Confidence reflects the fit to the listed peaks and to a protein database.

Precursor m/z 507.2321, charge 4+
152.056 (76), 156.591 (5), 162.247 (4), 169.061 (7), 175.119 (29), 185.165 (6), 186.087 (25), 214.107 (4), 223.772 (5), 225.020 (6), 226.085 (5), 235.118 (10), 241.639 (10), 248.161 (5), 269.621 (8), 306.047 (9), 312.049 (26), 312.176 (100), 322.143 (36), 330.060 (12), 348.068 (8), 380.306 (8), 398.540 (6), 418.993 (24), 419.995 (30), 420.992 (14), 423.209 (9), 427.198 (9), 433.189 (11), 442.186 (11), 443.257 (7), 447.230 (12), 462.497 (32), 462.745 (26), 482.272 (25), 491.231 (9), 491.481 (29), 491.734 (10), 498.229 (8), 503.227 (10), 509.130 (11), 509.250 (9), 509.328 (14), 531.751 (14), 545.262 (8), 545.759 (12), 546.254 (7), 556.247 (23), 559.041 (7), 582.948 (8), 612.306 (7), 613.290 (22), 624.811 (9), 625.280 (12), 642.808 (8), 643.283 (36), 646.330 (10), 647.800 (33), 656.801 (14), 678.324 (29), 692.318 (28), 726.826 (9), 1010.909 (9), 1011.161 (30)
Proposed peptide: SRLM[Oxidation]ASERDYSASEDHR, firm, 99%
Modifications: oxidation on M4 | Monoisotopic mass: 2024.8970 Da | Error: +1.1 ppm | Intensity explained: 40% | Bonds covered: 8 of 16 | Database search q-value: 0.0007 | Protein match: TonB-dependent outer membrane receptor (CCNA_01034, A0A0H3C8G9) | Organism: Caulobacter vibrioides | Order taken from the database: S1-D9
Assigned peaks: y1 175.119, y2 312.176, y2++ 156.591, y3 427.198, y3++ 214.107, y4 556.247, y4+++ 186.087, y5 643.283, y5++ 322.143, b9++ 531.751, b10++ 613.290, b11++ 656.801, b12++ 692.318, y4-H2O++ 269.621, y5-H2O 625.280, b11-H2O++ 647.800, b13-H2O++ 726.826, prec-CH4SO++++ 491.231

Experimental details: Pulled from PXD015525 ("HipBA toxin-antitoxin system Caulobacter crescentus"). Sample species: Caulobacter vibrioides NA1000. Experimental condition: strain: NA1000; material: cells; genotype: wild type; time: exponential phase; medium: PYE; extract: SCX fraction, IMAC phosphopeptide enrichment. Proteolysis: trypsin. The instrument in this experiment was Q Exactive; ions were fragmented by HCD.